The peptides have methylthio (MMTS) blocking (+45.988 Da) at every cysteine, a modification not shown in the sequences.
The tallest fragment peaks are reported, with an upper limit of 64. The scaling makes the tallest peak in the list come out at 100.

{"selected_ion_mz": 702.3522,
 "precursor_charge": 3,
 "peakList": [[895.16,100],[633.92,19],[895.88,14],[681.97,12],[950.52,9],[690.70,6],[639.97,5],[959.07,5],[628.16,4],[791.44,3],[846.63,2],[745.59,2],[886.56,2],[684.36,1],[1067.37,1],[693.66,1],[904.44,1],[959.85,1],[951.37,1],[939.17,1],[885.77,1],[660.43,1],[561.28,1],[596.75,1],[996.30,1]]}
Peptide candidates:
- TSQPSDTAHIYLTEVESVK (confidence 0.99)
Formula: C91H145N23O34; Calculated mass: 2104.0324 Da; Precursor error: +1.1 ppm; Explained intensity: 58%; Bonds covered: 4 of 18; From protein: RRM domain-containing protein (BEMITA_LOCUS11264, A0A9P0F7E3); Neutral mass: 2104.035 Da
Ions assigned:
* 895.16 = y16^2
* 639.97 = y17^3
* 959.07 = y17^2
* 791.44 = y7
* 846.63 = y15^2

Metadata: This sample is of Bemisia tabaci origin. Sample details: material: whole adult insects; medium: cotton seedlings. The protein sample was treated with trypsin for digestion. Acquired on LTQ Orbitrap Velos. Fragments were measured at unit resolution, so match them within 0.5 m/z.